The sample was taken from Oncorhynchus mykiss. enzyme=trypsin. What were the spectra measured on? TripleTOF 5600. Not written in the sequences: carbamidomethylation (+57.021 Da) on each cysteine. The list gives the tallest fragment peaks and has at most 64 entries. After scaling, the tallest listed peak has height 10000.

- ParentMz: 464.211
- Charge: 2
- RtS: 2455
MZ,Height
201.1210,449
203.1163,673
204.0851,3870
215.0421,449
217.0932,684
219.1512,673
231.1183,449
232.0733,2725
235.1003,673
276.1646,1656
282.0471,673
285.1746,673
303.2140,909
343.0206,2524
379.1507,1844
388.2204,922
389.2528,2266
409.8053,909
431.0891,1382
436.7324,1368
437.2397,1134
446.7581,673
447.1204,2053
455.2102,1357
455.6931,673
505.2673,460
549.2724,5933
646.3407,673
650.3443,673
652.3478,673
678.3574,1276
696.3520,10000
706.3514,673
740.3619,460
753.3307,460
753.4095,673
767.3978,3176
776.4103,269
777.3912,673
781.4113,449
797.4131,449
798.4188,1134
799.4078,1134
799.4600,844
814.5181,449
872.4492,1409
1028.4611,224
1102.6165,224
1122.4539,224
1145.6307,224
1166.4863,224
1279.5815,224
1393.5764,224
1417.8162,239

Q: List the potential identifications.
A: CAFCLTR (confident, 99%)

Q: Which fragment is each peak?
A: 696.3520 is y5; 549.2724 is y4; 767.3978 is y6; 232.0733 is b2; 389.2528 is y3; 379.1507 is b3; 276.1646 is y2; 455.2102 is precursor-H2O^2; 455.6931 is precursor-NH3^2

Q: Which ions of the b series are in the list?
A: b2 and b3.

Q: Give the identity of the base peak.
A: m/z 696.3520 corresponds to y5, i.e. the last 5 residues (FCLTR), charge 1+.